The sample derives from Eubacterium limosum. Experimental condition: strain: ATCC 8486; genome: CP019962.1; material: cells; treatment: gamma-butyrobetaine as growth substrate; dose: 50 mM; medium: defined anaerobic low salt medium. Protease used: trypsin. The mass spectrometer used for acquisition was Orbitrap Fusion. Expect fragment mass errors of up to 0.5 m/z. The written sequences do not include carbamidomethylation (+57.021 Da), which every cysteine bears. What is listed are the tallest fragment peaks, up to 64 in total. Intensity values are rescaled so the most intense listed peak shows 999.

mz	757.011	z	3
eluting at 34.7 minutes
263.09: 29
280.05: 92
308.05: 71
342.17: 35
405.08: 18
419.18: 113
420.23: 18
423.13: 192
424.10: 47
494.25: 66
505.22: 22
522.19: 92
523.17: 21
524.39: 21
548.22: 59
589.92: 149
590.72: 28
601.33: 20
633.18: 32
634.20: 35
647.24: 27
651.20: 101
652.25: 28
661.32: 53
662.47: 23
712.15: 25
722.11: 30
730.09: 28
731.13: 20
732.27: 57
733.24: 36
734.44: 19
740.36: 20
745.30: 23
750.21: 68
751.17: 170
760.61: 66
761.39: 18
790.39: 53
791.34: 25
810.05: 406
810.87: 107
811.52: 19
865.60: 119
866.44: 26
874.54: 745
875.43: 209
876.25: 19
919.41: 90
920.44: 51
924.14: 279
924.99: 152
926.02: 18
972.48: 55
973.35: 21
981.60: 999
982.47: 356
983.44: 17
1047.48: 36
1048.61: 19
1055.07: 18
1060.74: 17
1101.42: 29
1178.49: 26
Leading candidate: CFDVEVPEDMKEELEPFR (confidence 0.99)
Share of listed intensity explained: 73%; Bonds covered: 13 of 17; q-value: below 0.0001
Peak annotations: 419.18 y3 | 548.22 y4 | 661.32 y5 | 790.39 y6 | 919.41 y7 | 1047.48 y8 | 524.39 y8^2+ | 1178.49 y9 | 589.92 y9^2+ | 647.24 y10^2+ | 810.05 y13^2+ | 874.54 y14^2+ | 924.14 y15^2+ | 981.60 y16^2+ | 308.05 b2 | 423.13 b3 | 522.19 b4 | 651.20 b5 | 750.21 b6 | 740.36 b12^2+ | 865.60 y14-18^2+ | 633.18 b5-18 | 732.27 b6-18 | 280.05 a2 | 751.17 precursor-18^3+ | 420.23 y3 isotope | 424.10 b3 isotope | 523.17 b4 isotope | 652.25 b5 isotope | 662.47 y5 isotope | 791.34 y6 isotope | 920.44 y7 isotope | 1048.61 y8 isotope